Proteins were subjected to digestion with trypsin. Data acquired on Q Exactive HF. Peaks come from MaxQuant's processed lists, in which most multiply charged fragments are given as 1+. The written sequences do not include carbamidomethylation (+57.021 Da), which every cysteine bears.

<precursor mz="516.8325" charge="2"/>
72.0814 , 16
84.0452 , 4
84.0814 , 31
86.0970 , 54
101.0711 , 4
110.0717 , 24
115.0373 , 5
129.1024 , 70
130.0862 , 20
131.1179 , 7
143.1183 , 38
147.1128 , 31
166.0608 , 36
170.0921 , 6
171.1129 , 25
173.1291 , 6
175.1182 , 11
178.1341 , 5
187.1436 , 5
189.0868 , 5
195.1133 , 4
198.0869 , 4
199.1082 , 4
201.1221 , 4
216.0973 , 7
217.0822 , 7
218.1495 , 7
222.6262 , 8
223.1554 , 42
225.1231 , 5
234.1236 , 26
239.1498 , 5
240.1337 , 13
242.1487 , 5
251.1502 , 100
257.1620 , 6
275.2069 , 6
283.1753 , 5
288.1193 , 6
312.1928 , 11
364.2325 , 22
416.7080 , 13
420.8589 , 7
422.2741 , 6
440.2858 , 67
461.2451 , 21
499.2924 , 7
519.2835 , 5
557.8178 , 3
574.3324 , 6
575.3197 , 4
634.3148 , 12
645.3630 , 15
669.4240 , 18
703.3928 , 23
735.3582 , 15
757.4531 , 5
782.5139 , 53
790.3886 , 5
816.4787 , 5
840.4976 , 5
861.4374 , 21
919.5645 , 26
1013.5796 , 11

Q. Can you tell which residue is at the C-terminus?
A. Lysine, symbol K.

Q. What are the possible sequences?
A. LHLTKPPVK
Assignment confidence: near certain, 99%

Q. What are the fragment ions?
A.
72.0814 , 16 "imm V"
84.0452 , 4 "?"
84.0814 , 31 "imm K-17"
86.0970 , 54 "imm L/I"
101.0711 , 4 "?"
110.0717 , 24 "imm H"
115.0373 , 5 "?"
129.1024 , 70 "y1-18"
130.0862 , 20 "y1-17"
131.1179 , 7 "?"
143.1183 , 38 "?"
147.1128 , 31 "y1"
166.0608 , 36 "?"
170.0921 , 6 "?"
171.1129 , 25 "?"
173.1291 , 6 "?"
175.1182 , 11 "?"
178.1341 , 5 "?"
187.1436 , 5 "?"
189.0868 , 5 "?"
195.1133 , 4 "internal PP"
198.0869 , 4 "?"
199.1082 , 4 "?"
201.1221 , 4 "?"
216.0973 , 7 "?"
217.0822 , 7 "?"
218.1495 , 7 "?"
222.6262 , 8 "?"
223.1554 , 42 "a2"
225.1231 , 5 "?"
234.1236 , 26 "?"
239.1498 , 5 "?"
240.1337 , 13 "?"
242.1487 , 5 "?"
251.1502 , 100 "b2"
257.1620 , 6 "?"
275.2069 , 6 "?"
283.1753 , 5 "?"
288.1193 , 6 "?"
312.1928 , 11 "?"
364.2325 , 22 "b3"
416.7080 , 13 "?"
420.8589 , 7 "?"
422.2741 , 6 "y4-18"
440.2858 , 67 "y4"
461.2451 , 21 "?"
499.2924 , 7 "?"
519.2835 , 5 "?"
557.8178 , 3 "?"
574.3324 , 6 "?"
575.3197 , 4 "?"
634.3148 , 12 "?"
645.3630 , 15 "?"
669.4240 , 18 "y6"
703.3928 , 23 "?"
735.3582 , 15 "?"
757.4531 , 5 "?"
782.5139 , 53 "y7"
790.3886 , 5 "?"
816.4787 , 5 "?"
840.4976 , 5 "?"
861.4374 , 21 "?"
919.5645 , 26 "y8"
1013.5796 , 11 "?"

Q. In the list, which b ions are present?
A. b2 and b3.

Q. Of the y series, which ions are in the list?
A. y1, y4, y6, y7 and y8.

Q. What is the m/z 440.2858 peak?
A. m/z 440.2858 is identified as y4, representing the last 4 residues (PPVK), charge 1+.